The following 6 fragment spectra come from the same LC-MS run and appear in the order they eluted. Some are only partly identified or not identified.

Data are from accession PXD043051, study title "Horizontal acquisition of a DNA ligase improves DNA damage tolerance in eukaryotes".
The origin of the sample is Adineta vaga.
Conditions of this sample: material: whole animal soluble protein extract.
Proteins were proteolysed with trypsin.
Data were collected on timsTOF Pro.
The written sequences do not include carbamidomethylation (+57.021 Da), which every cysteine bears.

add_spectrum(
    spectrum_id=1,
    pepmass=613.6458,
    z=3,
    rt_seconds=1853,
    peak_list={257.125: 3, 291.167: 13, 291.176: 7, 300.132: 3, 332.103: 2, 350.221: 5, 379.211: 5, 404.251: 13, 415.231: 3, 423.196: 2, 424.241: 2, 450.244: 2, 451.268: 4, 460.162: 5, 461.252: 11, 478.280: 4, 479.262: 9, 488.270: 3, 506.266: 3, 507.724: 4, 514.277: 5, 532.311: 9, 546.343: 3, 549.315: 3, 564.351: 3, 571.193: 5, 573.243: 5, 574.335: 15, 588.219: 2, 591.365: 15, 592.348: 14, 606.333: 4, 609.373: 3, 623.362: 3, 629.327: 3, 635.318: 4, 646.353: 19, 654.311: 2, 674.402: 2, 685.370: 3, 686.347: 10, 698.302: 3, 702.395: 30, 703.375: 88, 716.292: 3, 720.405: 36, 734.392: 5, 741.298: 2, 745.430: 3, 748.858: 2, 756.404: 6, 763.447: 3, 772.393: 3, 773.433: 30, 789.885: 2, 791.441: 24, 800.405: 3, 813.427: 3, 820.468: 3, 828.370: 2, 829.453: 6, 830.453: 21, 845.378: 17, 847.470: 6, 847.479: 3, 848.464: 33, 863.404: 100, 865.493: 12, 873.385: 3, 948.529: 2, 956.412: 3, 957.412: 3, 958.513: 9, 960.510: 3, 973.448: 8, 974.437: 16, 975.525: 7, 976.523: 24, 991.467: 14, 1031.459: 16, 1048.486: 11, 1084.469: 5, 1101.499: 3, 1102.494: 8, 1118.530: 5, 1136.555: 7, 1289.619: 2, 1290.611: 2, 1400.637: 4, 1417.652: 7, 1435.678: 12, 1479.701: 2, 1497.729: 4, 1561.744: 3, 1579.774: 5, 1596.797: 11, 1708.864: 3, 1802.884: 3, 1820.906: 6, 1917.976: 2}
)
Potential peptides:
  EIVHLQAGQCGNQIGSK, 0.50
  EIVHIQAGQCGNQIGSK, 0.50
The sequence fits with Ile and with Leu.
Annotated peaks, assuming the first: 257.13 is internal QAG, 291.17 is y3, 300.13 is internal GNQ, 332.10 is internal CGN, 350.22 is internal IVH, 379.21 is internal HLQ, 404.25 is y4, 450.24 is internal HLQA, 451.27 is a4, 460.16 is internal QCGN, 461.25 is b4-18, 478.28 is internal VHLQ, 479.26 is b4, 532.31 is y5, 564.35 is a5, 574.34 is b5-18, 592.35 is b5, 629.33 is y6-17, 646.35 is y6, 654.31 is b12^2, 685.37 is y7-18, 686.35 is y7-17, 702.40 is b6-18, 703.38 is y7, 720.41 is b6, 763.45 is a7, 773.43 is b7-18, 791.44 is b7, 820.47 is a8, 830.45 is b8-18, 848.46 is b8, 863.40 is y8, 948.53 is a9, 958.51 is b9-18, 973.45 is y9-18, 974.44 is y9-17, 976.52 is b9, 991.47 is y9, 1031.46 is y10-17, 1048.49 is y10, 1102.49 is y11-17, 1136.56 is b10, 1289.62 is b12-18, 1435.68 is b13, 1497.73 is y14, 1579.77 is y15-17, 1596.80 is y15

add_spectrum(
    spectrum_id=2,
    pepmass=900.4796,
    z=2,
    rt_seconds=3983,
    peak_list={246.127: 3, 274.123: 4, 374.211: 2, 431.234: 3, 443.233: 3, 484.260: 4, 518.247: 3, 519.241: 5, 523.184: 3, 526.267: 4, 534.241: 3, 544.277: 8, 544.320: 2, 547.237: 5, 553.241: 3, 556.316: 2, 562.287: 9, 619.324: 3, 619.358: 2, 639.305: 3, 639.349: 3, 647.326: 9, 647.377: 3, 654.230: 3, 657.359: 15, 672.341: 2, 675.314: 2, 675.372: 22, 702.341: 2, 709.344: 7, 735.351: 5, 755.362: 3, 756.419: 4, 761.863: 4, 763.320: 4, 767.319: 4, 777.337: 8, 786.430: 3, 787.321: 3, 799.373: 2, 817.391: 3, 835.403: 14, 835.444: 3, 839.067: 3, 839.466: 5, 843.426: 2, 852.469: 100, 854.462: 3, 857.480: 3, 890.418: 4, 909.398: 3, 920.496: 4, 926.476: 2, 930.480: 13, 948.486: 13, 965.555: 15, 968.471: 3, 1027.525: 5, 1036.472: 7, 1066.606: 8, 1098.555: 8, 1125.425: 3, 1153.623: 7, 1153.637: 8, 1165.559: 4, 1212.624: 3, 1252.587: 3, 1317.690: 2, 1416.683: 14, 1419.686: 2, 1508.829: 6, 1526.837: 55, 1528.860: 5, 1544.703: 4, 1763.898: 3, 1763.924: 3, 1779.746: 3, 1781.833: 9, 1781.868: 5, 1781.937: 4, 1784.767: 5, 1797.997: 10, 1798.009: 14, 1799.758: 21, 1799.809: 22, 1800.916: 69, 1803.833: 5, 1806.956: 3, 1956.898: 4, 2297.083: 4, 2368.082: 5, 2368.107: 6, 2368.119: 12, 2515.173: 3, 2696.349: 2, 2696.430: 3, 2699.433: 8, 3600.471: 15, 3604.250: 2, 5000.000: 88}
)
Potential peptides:
  CIPLYSTLPPNLQQR, 0.99
Formula: C80H130N22O23S; Calculated monoisotopic mass: 1798.9400 Da; Explained intensity: 36%; Bonds covered: 8 of 14; Stretches of unproven order: C1-I2, P3-L4, P9-N11, Q13-R15
Annotated peaks: 246.13 is a2, 274.12 is b2, 374.21 is internal PLY, 431.23 is y3, 484.26 is b4, 544.32 is y4, 562.29 is internal PLYST, 619.32 is a5, 647.33 is b5, 675.37 is internal PLYSTL, 817.39 is b7-18, 835.40 is b7, 835.44 is y7-17, 852.47 is y7, 920.50 is a8, 930.48 is b8-18, 948.49 is b8, 965.56 is y8, 1027.53 is b9-18, 1066.61 is y9, 1153.64 is y10, 1508.83 is y13-18, 1526.84 is y13

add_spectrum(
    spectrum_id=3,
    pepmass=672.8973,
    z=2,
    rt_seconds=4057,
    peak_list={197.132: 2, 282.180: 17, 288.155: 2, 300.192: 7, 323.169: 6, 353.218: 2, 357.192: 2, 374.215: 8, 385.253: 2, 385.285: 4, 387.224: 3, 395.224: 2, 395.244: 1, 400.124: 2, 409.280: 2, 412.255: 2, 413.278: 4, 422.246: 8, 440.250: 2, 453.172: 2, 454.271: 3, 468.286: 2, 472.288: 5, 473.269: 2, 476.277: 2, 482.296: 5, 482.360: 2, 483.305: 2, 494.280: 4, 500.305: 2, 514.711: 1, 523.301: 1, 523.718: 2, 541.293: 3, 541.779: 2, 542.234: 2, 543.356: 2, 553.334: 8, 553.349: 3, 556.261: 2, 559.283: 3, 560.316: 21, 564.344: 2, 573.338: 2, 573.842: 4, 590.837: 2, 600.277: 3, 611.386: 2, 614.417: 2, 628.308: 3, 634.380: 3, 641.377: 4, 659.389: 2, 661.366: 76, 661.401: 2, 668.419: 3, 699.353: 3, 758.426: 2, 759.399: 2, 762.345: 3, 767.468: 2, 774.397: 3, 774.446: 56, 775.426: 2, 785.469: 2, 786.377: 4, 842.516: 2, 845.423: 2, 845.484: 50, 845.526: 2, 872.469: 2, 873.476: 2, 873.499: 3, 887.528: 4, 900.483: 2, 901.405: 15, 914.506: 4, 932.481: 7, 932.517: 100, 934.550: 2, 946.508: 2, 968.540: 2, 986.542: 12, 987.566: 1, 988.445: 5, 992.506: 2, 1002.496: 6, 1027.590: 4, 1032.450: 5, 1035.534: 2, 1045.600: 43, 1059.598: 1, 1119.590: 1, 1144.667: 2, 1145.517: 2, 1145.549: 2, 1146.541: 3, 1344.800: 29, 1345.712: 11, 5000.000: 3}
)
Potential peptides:
  LSVLSAITSVQAR, 0.99
Formula: C58H105N17O19; Calculated monoisotopic mass: 1343.7773 Da; Explained intensity: 62%; Bonds covered: 8 of 12; Stretches of unproven order: L1-S2, S9-V10, Q11-R13
Annotated peaks: 282.18 is b3-18, 288.16 is internal TSV, 300.19 is b3, 357.19 is y3-17, 374.22 is y3, 387.22 is internal SVLS, 413.28 is b4, 482.30 is b5-18, 500.31 is b5, 523.30 is y10^2, 553.33 is b6-18, 560.32 is y5, 661.37 is y6, 767.47 is b8-18, 774.45 is y7, 785.47 is b8, 845.48 is y8, 914.51 is y9-18, 932.52 is y9, 1027.59 is y10-18, 1045.60 is y10, 1144.67 is y11

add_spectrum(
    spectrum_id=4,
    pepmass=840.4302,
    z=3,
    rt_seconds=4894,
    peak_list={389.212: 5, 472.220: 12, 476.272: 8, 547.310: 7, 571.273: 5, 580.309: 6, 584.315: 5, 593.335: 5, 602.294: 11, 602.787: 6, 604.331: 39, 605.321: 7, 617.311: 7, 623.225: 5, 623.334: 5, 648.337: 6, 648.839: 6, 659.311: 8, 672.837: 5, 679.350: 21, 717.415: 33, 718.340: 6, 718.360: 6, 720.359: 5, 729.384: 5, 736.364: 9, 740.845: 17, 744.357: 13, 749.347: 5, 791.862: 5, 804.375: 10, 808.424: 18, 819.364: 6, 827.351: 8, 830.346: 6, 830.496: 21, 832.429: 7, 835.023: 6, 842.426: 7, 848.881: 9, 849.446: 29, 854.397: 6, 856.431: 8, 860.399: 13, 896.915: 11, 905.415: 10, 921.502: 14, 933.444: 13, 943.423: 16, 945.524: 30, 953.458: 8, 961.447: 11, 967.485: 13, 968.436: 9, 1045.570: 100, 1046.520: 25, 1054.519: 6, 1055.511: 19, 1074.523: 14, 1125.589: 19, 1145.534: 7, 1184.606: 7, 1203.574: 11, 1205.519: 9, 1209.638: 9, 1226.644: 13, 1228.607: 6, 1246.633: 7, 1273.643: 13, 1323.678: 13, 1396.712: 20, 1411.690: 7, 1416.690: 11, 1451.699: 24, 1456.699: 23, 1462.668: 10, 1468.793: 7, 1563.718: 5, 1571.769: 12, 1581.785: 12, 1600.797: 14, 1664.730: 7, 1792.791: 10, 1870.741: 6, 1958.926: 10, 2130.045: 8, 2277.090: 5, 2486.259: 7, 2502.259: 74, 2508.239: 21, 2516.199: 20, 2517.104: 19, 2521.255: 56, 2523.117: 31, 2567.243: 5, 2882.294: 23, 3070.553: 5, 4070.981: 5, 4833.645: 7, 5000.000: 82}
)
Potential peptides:
  KSMTLEDQIVQSNPVLEAFGNAK, 0.90
Formula: C109H179N29O37S; Calculated monoisotopic mass: 2518.2737 Da; Explained intensity: 20%; Bonds covered: 9 of 22; Stretches of unproven order: K1-Q8, V10-Q11, E17-F19, G20-K23
Annotated peaks: 389.21 is y4, 580.31 is y11^2, 679.35 is y13-17^2, 718.36 is y7-18, 736.36 is y7, 832.43 is y8-17, 849.45 is y8, 933.44 is b8, 1045.57 is y10, 1046.52 is b9, 1246.63 is y12, 1273.64 is b11, 1456.70 is b13-18, 1571.77 is b14

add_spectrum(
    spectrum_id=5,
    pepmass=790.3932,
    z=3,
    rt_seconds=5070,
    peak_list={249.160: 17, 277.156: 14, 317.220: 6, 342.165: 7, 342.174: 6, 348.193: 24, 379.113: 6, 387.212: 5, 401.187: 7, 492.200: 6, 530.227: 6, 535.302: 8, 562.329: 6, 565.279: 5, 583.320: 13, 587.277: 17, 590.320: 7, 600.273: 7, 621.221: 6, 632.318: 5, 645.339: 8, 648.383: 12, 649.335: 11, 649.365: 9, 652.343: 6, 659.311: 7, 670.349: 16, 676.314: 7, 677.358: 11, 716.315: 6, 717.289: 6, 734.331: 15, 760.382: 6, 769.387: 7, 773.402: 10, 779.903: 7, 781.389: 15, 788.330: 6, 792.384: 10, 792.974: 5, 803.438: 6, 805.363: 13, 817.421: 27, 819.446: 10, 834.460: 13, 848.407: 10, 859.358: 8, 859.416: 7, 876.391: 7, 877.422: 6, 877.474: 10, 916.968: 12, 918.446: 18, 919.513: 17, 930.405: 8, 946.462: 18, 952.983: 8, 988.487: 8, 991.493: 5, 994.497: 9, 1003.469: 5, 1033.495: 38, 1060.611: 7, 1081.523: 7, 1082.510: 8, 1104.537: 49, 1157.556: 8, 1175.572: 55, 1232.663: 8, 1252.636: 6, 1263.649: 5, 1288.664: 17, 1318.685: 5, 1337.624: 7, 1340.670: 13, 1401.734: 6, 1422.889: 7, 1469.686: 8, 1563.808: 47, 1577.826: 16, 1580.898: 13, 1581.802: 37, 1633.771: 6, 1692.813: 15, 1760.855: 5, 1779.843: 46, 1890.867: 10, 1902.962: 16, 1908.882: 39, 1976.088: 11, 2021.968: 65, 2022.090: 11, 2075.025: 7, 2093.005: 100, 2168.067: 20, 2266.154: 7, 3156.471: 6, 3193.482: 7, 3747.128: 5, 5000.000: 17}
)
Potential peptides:
  YLALESMCLLAASEFSHEAVK, 0.99
Formula: C105H165N25O33S2; Calculated monoisotopic mass: 2368.1443 Da; Explained intensity: 47%; Bonds covered: 16 of 20; Stretches of unproven order: Y1-L2, H17-E18, A19-K21
Annotated peaks: 249.16 is a2, 277.16 is b2, 317.22 is y3, 348.19 is b3, 379.11 is internal SMC, 562.33 is a5, 583.32 is y5, 590.32 is b5, 652.34 is y6-18, 670.35 is y6, 677.36 is b6, 781.39 is y14^2, 817.42 is y7, 946.46 is y8, 1033.50 is y9, 1104.54 is y10, 1157.56 is y11-18, 1175.57 is y11, 1288.66 is y12, 1401.73 is y13, 1692.81 is y15, 1779.84 is y16, 1890.87 is y17-18, 1908.88 is y17, 2021.97 is y18, 2093.01 is y19

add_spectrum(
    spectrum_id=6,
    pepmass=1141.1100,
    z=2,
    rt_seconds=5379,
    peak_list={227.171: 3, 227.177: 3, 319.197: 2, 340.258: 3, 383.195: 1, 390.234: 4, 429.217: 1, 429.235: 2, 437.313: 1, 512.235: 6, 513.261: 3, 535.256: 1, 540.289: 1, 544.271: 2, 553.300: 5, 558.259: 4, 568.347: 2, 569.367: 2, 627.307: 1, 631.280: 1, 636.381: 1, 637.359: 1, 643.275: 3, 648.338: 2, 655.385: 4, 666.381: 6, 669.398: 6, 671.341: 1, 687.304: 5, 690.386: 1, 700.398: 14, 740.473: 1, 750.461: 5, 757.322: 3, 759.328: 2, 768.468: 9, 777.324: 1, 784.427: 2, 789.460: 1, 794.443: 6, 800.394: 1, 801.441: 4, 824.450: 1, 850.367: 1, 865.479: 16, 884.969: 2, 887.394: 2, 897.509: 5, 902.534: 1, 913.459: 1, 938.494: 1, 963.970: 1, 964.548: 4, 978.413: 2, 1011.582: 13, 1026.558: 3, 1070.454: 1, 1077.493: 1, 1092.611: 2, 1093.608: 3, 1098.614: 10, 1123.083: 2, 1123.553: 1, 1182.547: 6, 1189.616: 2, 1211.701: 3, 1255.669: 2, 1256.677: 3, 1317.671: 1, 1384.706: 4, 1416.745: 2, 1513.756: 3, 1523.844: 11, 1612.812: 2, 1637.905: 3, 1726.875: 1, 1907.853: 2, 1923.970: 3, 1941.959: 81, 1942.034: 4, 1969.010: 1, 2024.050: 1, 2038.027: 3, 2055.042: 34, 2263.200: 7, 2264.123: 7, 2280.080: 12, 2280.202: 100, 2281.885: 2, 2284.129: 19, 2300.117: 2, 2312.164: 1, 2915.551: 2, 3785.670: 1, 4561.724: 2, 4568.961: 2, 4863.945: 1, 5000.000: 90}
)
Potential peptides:
  IILPMTVEEYQVAQLYATAK, 0.99
Formula: C105H169N23O31S; Calculated monoisotopic mass: 2280.2076 Da; Explained intensity: 37%; Bonds covered: 16 of 19; Stretches of unproven order: T18-K20
Annotated peaks: 227.18 is b2, 319.20 is y3, 340.26 is b3, 390.23 is y4, 429.22 is internal PMTV, 437.31 is b4, 553.30 is y5, 558.26 is internal PMTVE, 568.35 is b5, 666.38 is y6, 669.40 is b6, 687.30 is internal PMTVEE, 740.47 is a7, 750.46 is b7-18, 768.47 is b7, 794.44 is y7, 865.48 is y8, 897.51 is b8, 964.55 is y9, 1026.56 is b9, 1092.61 is y10, 1093.61 is y10 iso1, 1189.62 is b10, 1255.67 is y11, 1317.67 is b11, 1384.71 is y12, 1416.75 is b12, 1513.76 is y13, 1612.81 is y14, 1923.97 is y17-18, 1941.96 is y17, 2038.03 is y18-17, 2055.04 is y18